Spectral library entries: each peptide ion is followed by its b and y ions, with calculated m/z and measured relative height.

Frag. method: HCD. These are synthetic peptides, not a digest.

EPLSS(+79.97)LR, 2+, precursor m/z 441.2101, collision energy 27
655.3174 : 88 [y5]
542.2334 : 100 [y4]
455.2014 : 58 [y3]
376.6888 : 45 [y6^2]
328.1624 : 34 [y5^2]
288.2030 : 73 [y2]
227.1026 : 6 [b2]
175.1190 : 81 [y1]

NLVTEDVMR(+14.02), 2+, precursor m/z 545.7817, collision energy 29
863.4291 : 92 [y7]
764.3607 : 100 [y6]
663.3130 : 15 [y5]
534.2704 : 10 [y4]
428.2504 : 3 [b4]
419.2435 : 8 [y3]
327.2027 : 27 [b3]
320.1751 : 1 [y2]
228.1343 : 40 [b2]
189.1346 : 6 [y1]

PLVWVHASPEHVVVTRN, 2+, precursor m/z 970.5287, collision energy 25
1345.6971 : 91 [y12]
1208.6382 : 65 [y11]
1137.6011 : 100 [y10]
1050.5691 : 56 [y9]
922.0023 : 14 [y16^2]
904.5020 : 38 [b16^2]
890.4883 : 39 [b8]
865.4603 : 36 [y15^2]
815.9261 : 48 [y14^2]
803.4563 : 51 [b7]
732.4191 : 35 [b6]
722.8864 : 21 [y13^2]
673.3522 : 32 [y12^2]
595.3602 : 52 [b5]
588.3464 : 19 [y5]
496.2918 : 40 [b4]
310.2125 : 21 [b3]
211.1441 : 17 [b2]

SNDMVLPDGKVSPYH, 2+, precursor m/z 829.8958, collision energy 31
1457.7094 : 1 [y13]
1342.6824 : 2 [y12]
1243.5988 : 2 [b12]
1211.6418 : 10 [y11]
1156.5667 : 2 [b11]
1112.5735 : 36 [y10]
999.4894 : 100 [y9]
902.4366 : 6 [y8]
787.4097 : 17 [y7]
730.3882 : 2 [y6]
729.3583 : 2 [y13^2]
671.8448 : 2 [y12^2]
660.3021 : 6 [b6]
602.2933 : 6 [y5]
556.7904 : 8 [y10^2]
547.2181 : 27 [b5]
503.2249 : 20 [y4]
500.2484 : 11 [y9^2]
448.1497 : 34 [b4]
416.1928 : 27 [y3]
319.1401 : 6 [y2]
317.1092 : 73 [b3]
202.0822 : 8 [b2]
156.0768 : 43 [y1]

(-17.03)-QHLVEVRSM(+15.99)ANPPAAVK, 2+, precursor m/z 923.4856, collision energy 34
1600.7900 : 4 [b15]
1385.7206 : 3 [y13]
1361.6631 : 3 [b12]
1264.6102 : 87 [b11]
1256.6780 : 7 [y12]
1157.6095 : 3 [y11]
1150.5674 : 8 [b10]
1079.5303 : 5 [b9]
932.4948 : 3 [b8]
914.4764 : 4 [y9]
850.4329 : 5 [b16^2]
845.4628 : 8 [b7]
800.8987 : 3 [b15^2]
767.4410 : 4 [y8]
765.3801 : 9 [b14^2]
729.8616 : 5 [b13^2]
696.4039 : 7 [y7]
689.3617 : 12 [b6]
681.3351 : 14 [b12^2]
632.8088 : 82 [b11^2]
590.2933 : 28 [b5]
582.3610 : 100 [y6]
575.7873 : 7 [b10^2]
540.2687 : 8 [b9^2]
485.3082 : 19 [y5]
461.2507 : 29 [b4]
388.2554 : 2 [y4]
362.1823 : 51 [b3]
317.2183 : 20 [y3]
249.0982 : 52 [b2]
246.1812 : 21 [y2]
147.1128 : 30 [y1]

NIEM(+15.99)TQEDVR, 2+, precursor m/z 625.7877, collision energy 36
1023.4412 : 68 [y8]
894.3986 : 34 [y7]
747.3632 : 100 [y6]
646.3155 : 47 [y5]
518.2569 : 45 [y4]
504.2122 : 2 [b4]
389.2143 : 38 [y3]
357.1768 : 28 [b3]
274.1874 : 96 [y2]
228.1343 : 58 [b2]
175.1190 : 51 [y1]

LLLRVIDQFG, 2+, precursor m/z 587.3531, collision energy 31
1060.6150 : 4 [y9]
951.5986 : 100 [b8]
947.5309 : 17 [y8]
834.4468 : 4 [y7]
823.5400 : 47 [b7]
708.5131 : 31 [b6]
595.4290 : 11 [b5]
549.8372 : 2 [b9^2]
496.3606 : 6 [b4]
476.3029 : 6 [b8^2]
474.2691 : 2 [y8^2]
412.2737 : 7 [b7^2]
351.1663 : 2 [y3]
298.2181 : 2 [b5^2]
227.1754 : 17 [b2]
223.1077 : 45 [y2]

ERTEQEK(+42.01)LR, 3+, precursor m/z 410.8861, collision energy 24
943.4479 : 1 [b7]
773.3424 : 9 [b6]
715.4097 : 8 [y5]
644.2998 : 22 [b5]
587.3511 : 70 [y4]
551.3042 : 3 [y8^2]
516.2413 : 42 [b4]
472.2276 : 2 [b7^2]
458.3085 : 87 [y3]
387.1987 : 26 [b3]
358.2085 : 3 [y5^2]
322.6536 : 3 [b5^2]
294.1792 : 3 [y4^2]
288.2030 : 100 [y2]
286.1510 : 6 [b2]
229.6579 : 11 [y3^2]
175.1190 : 30 [y1]
144.6051 : 2 [y2^2]

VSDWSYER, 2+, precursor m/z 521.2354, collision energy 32
942.3952 : 100 [y7]
855.3632 : 84 [y6]
740.3362 : 75 [y5]
554.2569 : 67 [y4]
488.2140 : 1 [b4]
467.2249 : 17 [y3]
370.6718 : 3 [y5^2]
304.1616 : 4 [y2]
302.1347 : 8 [b3]
187.1077 : 27 [b2]
175.1190 : 16 [y1]

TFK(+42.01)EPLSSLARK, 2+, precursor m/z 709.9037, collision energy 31
1170.6841 : 19 [y10]
1000.5786 : 33 [y9]
871.5359 : 100 [y8]
774.4832 : 3 [y7]
661.3992 : 8 [y6]
659.3799 : 4 [y11^2]
585.8457 : 18 [y10^2]
574.3671 : 4 [y5]
548.2715 : 9 [b4]
436.2716 : 8 [y8^2]
419.2289 : 23 [b3]
374.2510 : 3 [y3]
303.2139 : 2 [y2]
249.1234 : 6 [b2]
147.1128 : 4 [y1]

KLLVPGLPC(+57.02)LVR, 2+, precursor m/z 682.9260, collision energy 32
1236.7496 : 4 [y11]
1123.6656 : 12 [y10]
1010.5815 : 12 [y9]
911.5131 : 100 [y8]
814.4604 : 3 [y7]
644.3549 : 5 [y5]
456.2602 : 5 [y8^2]
454.3388 : 24 [b4]
355.2704 : 6 [b3]
242.1863 : 4 [b2]
175.1190 : 3 [y1]